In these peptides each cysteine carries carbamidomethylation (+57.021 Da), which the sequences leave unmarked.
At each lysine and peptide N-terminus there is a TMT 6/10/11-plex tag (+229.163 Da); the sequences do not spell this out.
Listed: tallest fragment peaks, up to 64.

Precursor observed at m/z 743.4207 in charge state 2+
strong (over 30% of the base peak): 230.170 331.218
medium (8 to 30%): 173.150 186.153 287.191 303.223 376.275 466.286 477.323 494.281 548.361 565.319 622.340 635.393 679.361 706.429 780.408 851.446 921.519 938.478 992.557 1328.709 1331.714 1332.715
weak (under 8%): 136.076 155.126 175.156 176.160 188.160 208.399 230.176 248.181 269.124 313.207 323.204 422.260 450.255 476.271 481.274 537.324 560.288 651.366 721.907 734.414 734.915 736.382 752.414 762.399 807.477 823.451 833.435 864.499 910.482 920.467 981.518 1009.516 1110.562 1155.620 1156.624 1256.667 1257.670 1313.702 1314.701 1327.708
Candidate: TYAGGTASATK
ID confidence: high
Mods: only the fixed ones; Formula: C59[13C]8H110N14[15N]2O21; Calculated monoisotopic mass: 1484.8241 Da; Precursor mass error: +1.9 ppm; Cleavages seen: 10 of 10; Source protein: Isoform 5 of Calpastatin (CAST, P20810-5); Order taken from the database: none
Explained peaks: [(136.076, "imm Y"), (230.170, "cleaved tag"), (303.223, "a1"), (331.218, "b1"), (376.275, "y1"), (466.286, "a2"), (476.271, "b2-H2O"), (477.323, "y2"), (494.281, "b2"), (537.324, "a3"), (548.361, "y3"), (565.319, "b3"), (622.340, "b4"), (635.393, "y4"), (651.366, "a5"), (679.361, "b5"), (706.429, "y5"), (734.414, "precursor-H2O(2+)"), (734.915, "precursor-H2O(2+) M+1"), (752.414, "a6"), (762.399, "b6-H2O"), (780.408, "b6"), (807.477, "y6"), (823.451, "a7"), (833.435, "b7-H2O"), (851.446, "b7"), (864.499, "y7"), (910.482, "a8"), (920.467, "b8-H2O"), (921.519, "y8"), (938.478, "b8"), (981.518, "a9"), (992.557, "y9"), (1009.516, "b9"), (1110.562, "b10"), (1155.620, "y10"), (1156.624, "y10 M+1")]

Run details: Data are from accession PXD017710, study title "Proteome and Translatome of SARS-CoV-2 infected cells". This one is from Homo sapiens. Conditions of this sample: run type: fraction series; material: cells; fraction: 4. Digestion of the proteins employed trypsin. Data were collected with HCD fragmentation on Q Exactive HF.